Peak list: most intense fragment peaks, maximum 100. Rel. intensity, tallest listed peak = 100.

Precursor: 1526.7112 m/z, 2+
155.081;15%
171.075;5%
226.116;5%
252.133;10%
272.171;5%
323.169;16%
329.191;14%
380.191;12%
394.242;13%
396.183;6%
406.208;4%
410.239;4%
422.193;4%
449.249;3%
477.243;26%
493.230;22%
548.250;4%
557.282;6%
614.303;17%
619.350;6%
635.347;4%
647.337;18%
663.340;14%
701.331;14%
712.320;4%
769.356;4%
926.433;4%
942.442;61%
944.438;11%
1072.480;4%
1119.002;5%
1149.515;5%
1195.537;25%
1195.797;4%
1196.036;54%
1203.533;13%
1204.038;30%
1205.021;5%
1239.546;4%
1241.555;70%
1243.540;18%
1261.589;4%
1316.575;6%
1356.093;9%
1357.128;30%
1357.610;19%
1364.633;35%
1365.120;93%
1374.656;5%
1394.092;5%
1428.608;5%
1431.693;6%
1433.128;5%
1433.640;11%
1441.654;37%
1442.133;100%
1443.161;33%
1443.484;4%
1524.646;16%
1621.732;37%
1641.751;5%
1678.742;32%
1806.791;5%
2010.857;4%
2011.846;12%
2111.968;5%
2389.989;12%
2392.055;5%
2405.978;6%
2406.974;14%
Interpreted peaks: 272.171 y2; 329.191 y3; 557.282 y5; 614.303 y6; 701.331 y7; 942.442 y10; 1241.555 y13; 1524.646 y16; 1621.732 y17; 1678.742 y18; 1806.791 y19; 2010.857 y21; 1195.537 y25 2+; 1441.654 y31 2+; 663.340 b8; 1374.656 b15; 1431.693 b16; 1433.128 y31-NH3 2+; 323.169 b4-H2O; 635.347 a8; 226.116 int PGA; 252.133 int GPP; 380.191 int PGPQ; 477.243 int PPGAPG; 1196.036 y25 2+ isotope; 1433.640 y31-NH3 2+ isotope
Peptide call: GLP[+15.9949]GPPGAPGPQGFQGPPGEP[+15.9949]GEP[+15.9949]GASGPMGPR (prob. 20%) or GLPGPP[+15.9949]GAPGPQGFQGPPGEP[+15.9949]GEP[+15.9949]GASGPMGPR (prob. 15%) or anything else (prob. 65%)
Neutral mass: 3051.408 Da

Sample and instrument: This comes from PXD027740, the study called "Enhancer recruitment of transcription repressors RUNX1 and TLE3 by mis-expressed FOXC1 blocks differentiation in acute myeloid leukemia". Sample source (organism): Homo sapiens. The sample: strain: Fujioka; material: cultured cells, crosslinked nuclear lysate; clinical group: acute myeloid leukemia; treatment: IgG isotype control pull-down; extract: RIME immunoprecipitate. Enzyme: trypsin. MS instrument: Q Exactive | fragmentation: HCD.